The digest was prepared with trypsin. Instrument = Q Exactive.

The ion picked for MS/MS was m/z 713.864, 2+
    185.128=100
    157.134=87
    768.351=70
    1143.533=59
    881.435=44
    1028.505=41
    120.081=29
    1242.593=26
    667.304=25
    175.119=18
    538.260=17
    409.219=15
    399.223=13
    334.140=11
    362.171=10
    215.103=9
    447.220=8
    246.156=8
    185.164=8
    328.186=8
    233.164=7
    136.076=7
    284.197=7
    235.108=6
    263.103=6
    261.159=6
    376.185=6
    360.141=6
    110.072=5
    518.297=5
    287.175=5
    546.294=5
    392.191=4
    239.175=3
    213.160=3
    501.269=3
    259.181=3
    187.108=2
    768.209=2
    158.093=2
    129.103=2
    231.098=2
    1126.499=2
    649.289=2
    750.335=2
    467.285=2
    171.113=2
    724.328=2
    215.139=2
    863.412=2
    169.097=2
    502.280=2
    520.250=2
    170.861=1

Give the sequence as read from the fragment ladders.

For the precursor at m/z 713.864 in charge state 2+, the neutral mass is 1425.713 Da.

The y ladder begins at 19.018 (water plus a proton) and is read from the C-terminus:
y1 175.119: +156.101 = R
y2 246.156: +71.037 = A
y3 409.219: +163.063 = Y
y4 538.260: +129.041 = E
y5 667.304: +129.044 = E
y6 768.351: +101.047 = T
y7 881.435: +113.084 = L/I
y8 1028.505: +147.070 = F
y9 1143.533: +115.028 = D
y10 1242.593: +99.060 = V
Going from the last y ion to the whole peptide (MH+): 184.13 = a gap that fits A + L/I (order open)

The b-ion series, read from the N-terminus, with a start of 1.007 (one proton):
b2 185.128: +184.121 = a gap that fits A + L/I (order open)
b3 284.197: +99.069 = V
b4 399.223: +115.026 = D
b5 546.294: +147.071 = F

Result: <184.121>VDFLTEEYAR, incomplete where a mass is shown. Each L may be isoleucine.

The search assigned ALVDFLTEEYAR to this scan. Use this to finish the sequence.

- AL: calculated 184.121, observed 184.121
Its calculated mass is 1425.714 Da, and the precursor gives 1425.713.

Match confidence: 0.99
Peak identities: [(120.081, "Imm-F"), (136.076, "Imm-Y"), (157.134, "a2"), (158.093, "y1-NH3"), (175.119, "y1"), (185.128, "b2"), (185.164, "int LV-CO"), (187.108, "int VD-CO"), (213.160, "int LV"), (215.103, "int VD"), (215.139, "int LT"), (231.098, "int TE"), (233.164, "int FL-CO"), (235.108, "int YA"), (246.156, "y2"), (261.159, "int FL"), (263.103, "int DF"), (284.197, "b3"), (328.186, "int LVD"), (360.141, "int TEE"), (362.171, "int VDF"), (376.185, "int DFL"), (392.191, "y3-NH3"), (399.223, "b4"), (409.219, "y3"), (518.297, "a5"), (520.250, "y4-H2O"), (538.260, "y4"), (546.294, "b5"), (649.289, "y5-H2O"), (667.304, "y5"), (750.335, "y6-H2O"), (768.351, "y6"), (881.435, "y7"), (1028.505, "y8"), (1126.499, "y9-NH3"), (1143.533, "y9"), (1242.593, "y10")]